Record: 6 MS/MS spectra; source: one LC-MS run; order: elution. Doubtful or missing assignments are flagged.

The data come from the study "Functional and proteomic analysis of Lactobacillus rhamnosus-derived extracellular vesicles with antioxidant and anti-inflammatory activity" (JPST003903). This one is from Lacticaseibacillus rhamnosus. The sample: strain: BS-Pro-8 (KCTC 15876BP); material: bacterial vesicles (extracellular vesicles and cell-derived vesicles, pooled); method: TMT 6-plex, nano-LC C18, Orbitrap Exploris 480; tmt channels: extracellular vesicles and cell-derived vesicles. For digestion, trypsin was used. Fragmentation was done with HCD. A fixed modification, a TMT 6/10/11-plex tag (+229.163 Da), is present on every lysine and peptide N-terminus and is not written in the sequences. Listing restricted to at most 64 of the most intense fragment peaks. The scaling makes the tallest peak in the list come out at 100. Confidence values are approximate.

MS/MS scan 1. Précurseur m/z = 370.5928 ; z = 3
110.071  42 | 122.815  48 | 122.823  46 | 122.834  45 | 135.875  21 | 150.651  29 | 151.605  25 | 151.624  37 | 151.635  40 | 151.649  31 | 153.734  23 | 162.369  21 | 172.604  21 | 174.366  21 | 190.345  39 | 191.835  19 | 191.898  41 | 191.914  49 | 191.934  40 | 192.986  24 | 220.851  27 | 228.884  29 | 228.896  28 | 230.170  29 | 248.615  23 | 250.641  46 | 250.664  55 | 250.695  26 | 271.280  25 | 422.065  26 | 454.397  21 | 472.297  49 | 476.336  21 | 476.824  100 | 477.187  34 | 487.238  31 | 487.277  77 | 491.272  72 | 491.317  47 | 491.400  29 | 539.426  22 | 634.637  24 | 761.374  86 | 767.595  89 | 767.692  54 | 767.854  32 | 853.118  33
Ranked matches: no reliable match
Measured neutral mass: 1108.757 Da

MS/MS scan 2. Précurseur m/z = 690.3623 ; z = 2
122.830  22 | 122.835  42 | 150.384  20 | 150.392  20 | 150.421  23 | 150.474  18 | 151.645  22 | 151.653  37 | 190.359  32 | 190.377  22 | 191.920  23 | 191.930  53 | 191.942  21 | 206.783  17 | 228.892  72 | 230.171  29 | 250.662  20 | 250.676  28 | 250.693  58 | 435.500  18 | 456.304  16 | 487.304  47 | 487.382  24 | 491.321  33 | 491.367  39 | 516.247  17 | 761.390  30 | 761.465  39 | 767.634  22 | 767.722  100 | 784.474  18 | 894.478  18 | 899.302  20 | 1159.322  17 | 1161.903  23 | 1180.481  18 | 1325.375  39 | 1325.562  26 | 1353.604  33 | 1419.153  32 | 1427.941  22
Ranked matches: no confident match
Measured neutral mass: 1378.710 Da

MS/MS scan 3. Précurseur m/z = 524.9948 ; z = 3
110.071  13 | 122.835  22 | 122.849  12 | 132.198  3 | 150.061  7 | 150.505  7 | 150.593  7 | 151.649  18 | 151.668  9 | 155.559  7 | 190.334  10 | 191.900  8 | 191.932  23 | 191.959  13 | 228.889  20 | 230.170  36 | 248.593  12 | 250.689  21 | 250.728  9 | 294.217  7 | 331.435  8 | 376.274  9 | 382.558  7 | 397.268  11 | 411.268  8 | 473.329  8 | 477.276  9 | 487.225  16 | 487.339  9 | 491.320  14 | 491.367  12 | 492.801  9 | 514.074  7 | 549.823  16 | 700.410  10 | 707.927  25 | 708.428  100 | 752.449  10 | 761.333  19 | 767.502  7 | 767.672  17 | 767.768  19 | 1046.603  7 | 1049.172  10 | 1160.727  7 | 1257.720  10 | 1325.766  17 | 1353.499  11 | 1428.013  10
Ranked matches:
1) KSFYNVK (more likely than not, 80%)
Measured neutral mass: 1571.963 Da
Peak assignments: 230.17 = whole tag, 294.22 = b1²⁺, 376.27 = y1, 411.27 = b3²⁺, 492.80 = b4²⁺, 549.82 = b5²⁺, 752.45 = y4

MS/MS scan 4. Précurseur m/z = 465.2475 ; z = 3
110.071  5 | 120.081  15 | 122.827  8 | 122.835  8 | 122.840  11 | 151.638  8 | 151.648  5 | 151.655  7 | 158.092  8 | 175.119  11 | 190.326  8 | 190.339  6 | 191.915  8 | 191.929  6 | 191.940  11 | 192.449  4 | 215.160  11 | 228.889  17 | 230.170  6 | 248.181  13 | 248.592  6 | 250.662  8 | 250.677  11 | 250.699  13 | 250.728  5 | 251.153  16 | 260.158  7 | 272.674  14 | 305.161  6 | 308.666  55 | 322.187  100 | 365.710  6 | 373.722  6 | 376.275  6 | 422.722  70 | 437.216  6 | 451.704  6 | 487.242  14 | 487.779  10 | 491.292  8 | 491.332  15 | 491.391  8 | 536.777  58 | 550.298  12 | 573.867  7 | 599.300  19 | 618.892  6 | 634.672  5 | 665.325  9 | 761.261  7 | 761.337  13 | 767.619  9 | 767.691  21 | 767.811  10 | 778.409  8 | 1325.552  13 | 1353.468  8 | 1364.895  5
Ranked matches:
1) RDDIDIDFR (almost certain, 99%)
Chemical formula: C57[13C]4H97N16[15N]O20; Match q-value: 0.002; Measured neutral mass: 1392.721 Da
Peak assignments: 120.08 = immonium F, 158.09 = y1-NH3, 175.12 = y1, 230.17 = whole tag, 251.15 = b2²⁺, 305.16 = y2-NH3, 308.67 = b3²⁺, 322.19 = y2, 422.72 = b5²⁺, 437.22 = y3, 536.78 = b7²⁺, 550.30 = y4, 599.30 = b3-NH3, 665.33 = y5, 778.41 = y6

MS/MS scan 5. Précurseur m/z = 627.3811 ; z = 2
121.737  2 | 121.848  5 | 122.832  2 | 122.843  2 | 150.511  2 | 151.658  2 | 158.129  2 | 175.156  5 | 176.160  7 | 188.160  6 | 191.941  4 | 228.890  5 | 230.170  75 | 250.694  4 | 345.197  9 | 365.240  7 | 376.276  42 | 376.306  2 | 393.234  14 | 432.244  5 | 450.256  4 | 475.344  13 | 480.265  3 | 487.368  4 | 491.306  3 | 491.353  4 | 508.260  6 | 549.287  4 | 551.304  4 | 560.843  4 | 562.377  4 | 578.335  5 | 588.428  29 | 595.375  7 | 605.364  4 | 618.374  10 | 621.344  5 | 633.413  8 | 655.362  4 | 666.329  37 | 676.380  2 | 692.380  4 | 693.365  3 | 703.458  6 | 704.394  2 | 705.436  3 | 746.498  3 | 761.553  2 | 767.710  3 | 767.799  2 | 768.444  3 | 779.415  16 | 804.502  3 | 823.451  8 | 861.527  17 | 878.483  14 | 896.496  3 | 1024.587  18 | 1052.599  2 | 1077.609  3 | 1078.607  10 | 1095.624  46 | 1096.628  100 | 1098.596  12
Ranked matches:
1) YGTDLVK (highly likely, 90%)
Chemical formula: C52[13C]8H98N10[15N]2O16; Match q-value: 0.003; Measured neutral mass: 1252.748 Da
Peak assignments: 230.17 = whole tag, 365.24 = a1, 376.28 = y1, 393.23 = b1, 432.24 = b2-H2O, 450.26 = b2, 475.34 = y2, 551.30 = b3, 588.43 = y3, 618.37 = precursor-H2O²⁺, 666.33 = b4, 703.46 = y4, 779.42 = b5, 804.50 = y5, 861.53 = y6, 878.48 = b6

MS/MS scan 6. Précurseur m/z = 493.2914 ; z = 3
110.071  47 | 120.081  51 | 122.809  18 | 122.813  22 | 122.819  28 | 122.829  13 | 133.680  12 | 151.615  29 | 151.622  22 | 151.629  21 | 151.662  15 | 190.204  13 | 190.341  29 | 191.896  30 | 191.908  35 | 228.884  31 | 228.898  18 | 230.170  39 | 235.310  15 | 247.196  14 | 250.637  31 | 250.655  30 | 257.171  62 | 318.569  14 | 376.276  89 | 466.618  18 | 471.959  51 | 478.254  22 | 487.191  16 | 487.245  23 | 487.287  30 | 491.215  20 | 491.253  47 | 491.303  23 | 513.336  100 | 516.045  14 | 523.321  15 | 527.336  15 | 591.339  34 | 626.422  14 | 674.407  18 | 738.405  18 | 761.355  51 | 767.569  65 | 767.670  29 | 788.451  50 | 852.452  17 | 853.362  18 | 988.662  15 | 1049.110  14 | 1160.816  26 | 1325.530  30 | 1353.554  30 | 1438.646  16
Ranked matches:
1) TM(ox)LFNIHK (highly likely, 85%)
Chemical formula: C62[13C]8H114N14[15N]2O16S; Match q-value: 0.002; Measured neutral mass: 1476.852 Da
Peak assignments: 110.07 = immonium H, 120.08 = immonium F, 230.17 = whole tag, 257.17 = y2²⁺, 376.28 = y1, 471.96 = precursor-CH4SO³⁺, 478.25 = b2, 487.29 = precursor-H2O³⁺, 513.34 = y2, 527.34 = b3-CH4SO, 591.34 = b3, 626.42 = y3, 674.41 = b4-CH4SO, 738.41 = b4, 788.45 = b5-CH4SO, 852.45 = b5